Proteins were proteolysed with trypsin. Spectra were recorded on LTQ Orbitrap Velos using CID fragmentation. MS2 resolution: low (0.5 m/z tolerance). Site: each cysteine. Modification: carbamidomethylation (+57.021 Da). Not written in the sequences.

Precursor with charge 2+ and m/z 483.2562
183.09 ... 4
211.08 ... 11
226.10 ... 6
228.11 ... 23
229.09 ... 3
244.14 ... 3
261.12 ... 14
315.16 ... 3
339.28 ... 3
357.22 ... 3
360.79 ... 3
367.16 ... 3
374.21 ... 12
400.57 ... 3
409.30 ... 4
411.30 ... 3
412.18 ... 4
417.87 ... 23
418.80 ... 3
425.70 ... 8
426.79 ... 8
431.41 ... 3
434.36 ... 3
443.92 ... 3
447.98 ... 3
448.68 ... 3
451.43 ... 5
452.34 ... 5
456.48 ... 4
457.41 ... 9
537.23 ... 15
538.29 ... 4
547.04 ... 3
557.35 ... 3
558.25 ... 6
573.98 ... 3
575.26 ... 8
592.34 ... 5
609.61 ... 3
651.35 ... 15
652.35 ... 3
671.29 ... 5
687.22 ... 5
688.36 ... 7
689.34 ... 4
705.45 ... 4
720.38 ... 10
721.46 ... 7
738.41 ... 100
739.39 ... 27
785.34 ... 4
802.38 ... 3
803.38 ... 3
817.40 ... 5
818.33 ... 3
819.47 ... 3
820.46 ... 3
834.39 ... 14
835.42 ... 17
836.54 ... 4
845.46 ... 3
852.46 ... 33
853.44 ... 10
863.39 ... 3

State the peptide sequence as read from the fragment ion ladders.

The neutral mass calculated from the precursor m/z 483.2562 and charge 2+ is 964.498 Da.

y-ion ladder, read starting at the C-terminus, from H2O plus a proton (19.018):
y2 261.12: +242.10 = a mass that would fit E + L/I, or K/Q + N
y3 374.21: +113.09 = L/I
y4 537.23: +163.02 = Y
y5 651.35: +114.12 = N
y6 738.41: +87.06 = S
y7 852.46: +114.05 = N
The gap from the last y ion to the whole peptide (MH+) is 113.05, which corresponds to L/I

b fragments, read from the N-terminus, starting with one proton (1.007):
b2 228.11: +227.10 = a mass that would fit A + R, or K/Q + V, or L/I + N
b3 315.16: +87.05 = S
b5 592.34: +277.18 = a mass that would fit N + Y
b6 705.45: +113.11 = L/I
b7 819.47: +114.02 = N
Remaining mass between the last b ion and MH+ - H2O: 128.02 = K/Q

Assigned peptide INSNYLNK, theoretical mass 964.498 Da. Note that the steps do not separate L from I or K from Q.

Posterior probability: 0.99
Fragment ions: 211.08: b2-NH3, 228.11: b2, 244.14: y2-NH3, 261.12: y2, 315.16: b3, 357.22: y3-NH3, 374.21: y3, 412.18: b4-NH3, 417.87: y7-H2O 2+, 537.23: y4, 538.29: y4 iso1, 575.26: b5-NH3, 592.34: b5, 651.35: y5, 652.35: y5 iso1, 688.36: b6-NH3, 689.34: b6-NH3 iso1, 705.45: b6, 720.38: y6-H2O, 738.41: y6, 739.39: y6 iso1, 802.38: b7-NH3, 819.47: b7, 834.39: y7-H2O, 835.42: y7-NH3, 836.54: y7-NH3 iso1, 852.46: y7, 853.44: y7 iso1